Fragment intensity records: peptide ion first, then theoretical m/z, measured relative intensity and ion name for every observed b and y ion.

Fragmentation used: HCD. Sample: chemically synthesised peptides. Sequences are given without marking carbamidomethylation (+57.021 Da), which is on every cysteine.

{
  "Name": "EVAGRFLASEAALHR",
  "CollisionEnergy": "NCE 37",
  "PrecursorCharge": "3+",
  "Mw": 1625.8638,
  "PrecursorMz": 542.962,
  "mz": [156.593, 175.119, 213.135, 229.118, 248.653, 284.172, 312.178, 425.262, 496.299, 513.278, 567.336, 660.346, 664.365, 696.379, 699.884, 749.418, 773.430, 783.411, 844.468, 854.448, 931.500, 967.532, 1060.542, 1114.600],
  "int": [3, 36, 4, 8, 6, 6, 21, 26, 42, 3, 57, 3, 14, 19, 100, 8, 4, 29, 7, 17, 5, 3, 5, 6],
  "annotation": ["y2++", "y1", "y3++", "b2", "y4++", "y5++", "y2", "y3", "y4", "b5", "y5", "b6", "y12++", "y6", "y13++", "y14++", "b7", "y7", "b8", "y8", "b9", "y9", "b10", "y10"]
}

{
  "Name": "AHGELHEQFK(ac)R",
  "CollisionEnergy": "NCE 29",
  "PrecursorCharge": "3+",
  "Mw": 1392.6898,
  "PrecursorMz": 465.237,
  "mz": [175.119, 209.103, 266.125, 323.159, 345.224, 395.167, 443.730, 451.709, 492.293, 500.272, 508.251, 564.793, 593.304, 620.352, 661.834, 749.394, 886.453],
  "int": [29, 50, 4, 11, 12, 12, 50, 4, 24, 17, 11, 5, 100, 42, 5, 52, 13],
  "annotation": ["y1", "b2", "b3", "b6++", "y2", "b4", "y6++", "b8++", "y3", "y7++", "b5", "y8++", "y9++", "y4", "y10++", "y5", "y6"]
}

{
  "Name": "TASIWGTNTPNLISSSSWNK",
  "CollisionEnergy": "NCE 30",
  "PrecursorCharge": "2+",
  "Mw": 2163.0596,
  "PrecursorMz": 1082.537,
  "mz": [147.113, 173.092, 260.124, 261.156, 373.208, 447.235, 534.267, 559.287, 616.309, 621.299, 708.331, 717.357, 795.363, 896.437, 908.447, 932.447, 1021.531, 1135.574, 1232.627, 1333.675, 1447.718, 1548.765, 1605.787],
  "int": [4, 20, 36, 23, 13, 12, 16, 14, 11, 15, 23, 4, 89, 13, 26, 6, 8, 4, 100, 21, 16, 11, 28],
  "annotation": ["y1", "b2", "b3", "y2", "b4", "y3", "y4", "b5", "b6", "y5", "y6", "b7", "y7", "y16++", "y8", "b9", "y9", "y10", "y11", "y12", "y13", "y14", "y15"]
}

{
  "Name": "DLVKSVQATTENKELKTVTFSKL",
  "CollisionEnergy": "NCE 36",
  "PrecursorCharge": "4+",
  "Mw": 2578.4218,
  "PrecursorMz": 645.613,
  "mz": [132.102, 229.118, 260.197, 328.187, 347.229, 385.724, 389.232, 421.243, 456.282, 462.282, 471.766, 494.297, 518.824, 543.314, 546.642, 580.324, 595.345, 629.346, 642.382, 647.392, 694.413, 704.414, 751.421, 768.935, 770.441, 772.402, 784.444, 795.461, 819.459, 828.944, 841.478, 869.983, 892.991, 905.501, 923.556, 942.525, 943.515, 969.531, 1036.640, 1043.573, 1062.581, 1165.683],
  "int": [27, 100, 50, 23, 32, 11, 5, 7, 5, 5, 5, 20, 5, 18, 2, 9, 43, 7, 20, 7, 16, 7, 11, 9, 18, 7, 5, 18, 20, 5, 11, 16, 5, 16, 7, 2, 2, 5, 5, 5, 7, 5],
  "annotation": ["y1", "b2", "y2", "b3", "y3", "b7++", "y10+++", "b8++", "b4", "y8++", "b9++", "y4", "y9++", "b5", "y14+++", "y15+++", "y5", "b17+++", "b6", "y11++", "y6", "y12++", "y20+++", "y13++", "b7", "b14++", "y21+++", "y7", "y14++", "b15++", "b8", "y15++", "b16++", "y16++", "y8", "b9", "b17++", "y17++", "y9", "b10", "y19++", "y10"]
}

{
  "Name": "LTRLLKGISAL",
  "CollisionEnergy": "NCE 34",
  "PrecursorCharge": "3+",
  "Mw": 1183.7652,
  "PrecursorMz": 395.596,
  "mz": [132.102, 186.124, 203.139, 215.139, 290.171, 299.208, 363.255, 371.240, 391.766, 448.308, 484.324, 491.824, 527.343, 536.348, 588.372, 597.408, 725.503, 782.525, 895.609],
  "int": [100, 1, 10, 4, 1, 2, 4, 23, 14, 5, 21, 5, 5, 3, 2, 42, 23, 14, 4],
  "annotation": ["y1", "b3++", "y2", "b2", "y3", "b5++", "b6++", "b3", "b7++", "b8++", "b4", "b9++", "b10++", "y10++", "y6", "b5", "b6", "b7", "b8"]
}

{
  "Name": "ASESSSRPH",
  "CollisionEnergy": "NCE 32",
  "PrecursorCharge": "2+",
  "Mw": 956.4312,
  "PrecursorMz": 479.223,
  "mz": [156.077, 159.076, 253.130, 288.119, 335.667, 400.188, 409.231, 443.704, 496.263, 583.295, 670.327, 705.316, 799.369, 886.401],
  "int": [31, 36, 17, 7, 12, 14, 4, 33, 22, 45, 100, 6, 38, 10],
  "annotation": ["y1", "b2", "y2", "b3", "y6++", "y7++", "y3", "y8++", "y4", "y5", "y6", "b7", "y7", "y8"]
}